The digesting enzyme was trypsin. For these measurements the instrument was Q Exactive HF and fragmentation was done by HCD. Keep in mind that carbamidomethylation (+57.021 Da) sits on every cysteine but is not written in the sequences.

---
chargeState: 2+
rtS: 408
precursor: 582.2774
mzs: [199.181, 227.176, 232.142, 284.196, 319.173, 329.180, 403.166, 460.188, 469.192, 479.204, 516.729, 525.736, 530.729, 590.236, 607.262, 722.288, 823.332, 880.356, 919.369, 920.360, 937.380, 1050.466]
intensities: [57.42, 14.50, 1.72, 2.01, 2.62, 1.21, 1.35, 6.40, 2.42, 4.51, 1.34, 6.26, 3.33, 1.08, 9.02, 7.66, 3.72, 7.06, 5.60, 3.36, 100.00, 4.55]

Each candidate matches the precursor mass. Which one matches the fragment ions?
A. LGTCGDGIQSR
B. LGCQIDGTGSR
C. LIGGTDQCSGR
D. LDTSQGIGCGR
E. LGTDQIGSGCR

C.

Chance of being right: 0.99
What each peak is: 937.380 y9 | 199.181 a2 | 227.176 b2 | 607.262 y5 | 722.288 y6 | 880.356 y8 | 460.188 y9-H2O 2+ | 525.736 y10 2+ | 919.369 y9-H2O | 1050.466 y10 | 479.204 y4 | 823.332 y7 | 920.360 y9-NH3 | 319.173 y3 | 469.192 y9 2+ | 284.196 b3 | 232.142 y2 | 403.166 y7-H2O 2+ | 516.729 y10-H2O 2+ | 329.180 internal IGGT | 590.236 y5-NH3